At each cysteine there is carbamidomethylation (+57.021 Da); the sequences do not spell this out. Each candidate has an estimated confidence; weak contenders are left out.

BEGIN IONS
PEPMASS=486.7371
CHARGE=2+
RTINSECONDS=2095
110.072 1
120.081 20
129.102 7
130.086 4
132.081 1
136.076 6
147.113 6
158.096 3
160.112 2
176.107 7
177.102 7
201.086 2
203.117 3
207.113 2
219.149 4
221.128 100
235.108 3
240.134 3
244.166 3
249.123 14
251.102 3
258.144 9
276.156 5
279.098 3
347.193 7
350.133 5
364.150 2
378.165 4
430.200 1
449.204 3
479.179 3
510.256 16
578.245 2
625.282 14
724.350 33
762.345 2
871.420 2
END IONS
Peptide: TFVDYAQ(+0.98)K (very strong)
Precursor error: -0.4 ppm | Share of listed intensity explained: 88% | Bonds covered: 7 of 7 | Protein: Monoacylglycerol lipase ABHD2 (ABHD2, P08910) | Residues: 145-152 | Taxon: Homo sapiens | Precursor neutral mass: 971.460 Da | Order not shown by the fragments: none
Peaks accounted for: imm. F 120.081 | y1-H2O 129.102 | y1-NH3 130.086 | imm. Y 136.076 | y1 147.113 | internal-AQ(+0.98) 201.086 | internal-YA-CO 207.113 | a2 221.128 | internal-YA 235.108 | b2 249.123 | internal-DY-CO 251.102 | y2-H2O 258.144 | y2 276.156 | internal-DY 279.098 | y3 347.193 | internal-DYA 350.133 | internal-YAQ(+0.98) 364.150 | internal-VDY 378.165 | internal-VDYA 449.204 | internal-DYAQ(+0.98) 479.179 | y4 510.256 | y5 625.282 | y6 724.350 | y7 871.420

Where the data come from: The biological material was derived from Homo sapiens. Digestion was done with trypsin. The experiment used HCD for fragmentation.